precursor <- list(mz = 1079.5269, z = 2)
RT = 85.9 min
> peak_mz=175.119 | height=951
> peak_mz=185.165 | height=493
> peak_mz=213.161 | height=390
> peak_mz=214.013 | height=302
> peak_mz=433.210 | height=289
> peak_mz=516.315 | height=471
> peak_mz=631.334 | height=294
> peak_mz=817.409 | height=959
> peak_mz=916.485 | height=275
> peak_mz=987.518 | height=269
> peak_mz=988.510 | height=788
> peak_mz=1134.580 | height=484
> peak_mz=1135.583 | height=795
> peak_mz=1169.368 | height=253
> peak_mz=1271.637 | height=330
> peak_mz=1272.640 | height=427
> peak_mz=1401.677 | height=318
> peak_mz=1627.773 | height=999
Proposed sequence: VLGFDPEEHFAVADDVIER, 99%
Calculated mass: 2157.0378 Da | Error: +0.6 ppm | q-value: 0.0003 | Order taken from the database: V1-L2, G3-E8, A13-D14, V16-E18
Peaks accounted for: y1 (175.119), y4 (516.315), y5 (631.334), y7 (817.409), y8 (916.485), y9 (987.518), y10 (1134.580), y11 (1271.637), b2 (213.161), a2 (185.165), int. LGFD (433.210), y11 iso1 (1272.640)

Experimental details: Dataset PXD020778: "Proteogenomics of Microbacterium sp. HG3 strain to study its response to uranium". The sample was prepared from Microbacterium sp. Recorded for this sample: strain: HG3. Proteolysis was carried out with trypsin. Spectra were acquired on Q Exactive HF.